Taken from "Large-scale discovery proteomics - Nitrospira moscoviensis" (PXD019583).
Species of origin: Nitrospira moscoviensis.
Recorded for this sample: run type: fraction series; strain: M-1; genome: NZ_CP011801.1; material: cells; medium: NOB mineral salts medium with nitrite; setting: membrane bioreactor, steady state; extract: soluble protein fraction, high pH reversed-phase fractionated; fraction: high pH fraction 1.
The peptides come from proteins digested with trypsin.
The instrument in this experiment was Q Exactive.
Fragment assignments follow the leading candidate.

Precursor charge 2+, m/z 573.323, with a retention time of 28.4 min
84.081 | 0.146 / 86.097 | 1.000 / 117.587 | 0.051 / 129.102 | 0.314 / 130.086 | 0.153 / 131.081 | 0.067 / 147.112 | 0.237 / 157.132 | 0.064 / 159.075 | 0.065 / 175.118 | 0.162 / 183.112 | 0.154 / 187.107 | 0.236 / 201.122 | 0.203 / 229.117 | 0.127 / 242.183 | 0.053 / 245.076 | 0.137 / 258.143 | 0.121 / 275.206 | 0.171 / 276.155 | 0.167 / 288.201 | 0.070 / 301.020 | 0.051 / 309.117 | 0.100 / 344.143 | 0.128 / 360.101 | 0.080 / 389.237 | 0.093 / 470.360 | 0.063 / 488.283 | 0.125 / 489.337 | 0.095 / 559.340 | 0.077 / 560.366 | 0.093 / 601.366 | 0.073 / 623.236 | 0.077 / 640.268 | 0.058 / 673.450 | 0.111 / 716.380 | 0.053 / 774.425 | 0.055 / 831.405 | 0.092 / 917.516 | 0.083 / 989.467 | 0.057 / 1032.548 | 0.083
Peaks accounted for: 86.097 immonium L/I, 129.102 y1-H2O, 147.112 y1, 201.122 a2, 275.206 y2, 130.086 y1-NH3, 84.081 immonium K-NH3, 245.076 int(DE), 344.143 b3, 229.117 b2, 673.450 y6, 489.337 y4, 560.366 y5, 1032.548 y9, 917.516 y8, 360.101 int(DDE), 242.183 int(IK)
Putative peptide: LDDEIATIKK
Probability: 99%
Mods: none
Formula: C50H88N12O18
Matched intensity: 60%
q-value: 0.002
Protein match: HTH HARE-type domain-containing protein (NITMOv2_0042, A0A0K2G697)
Observed mass: 1144.631 Da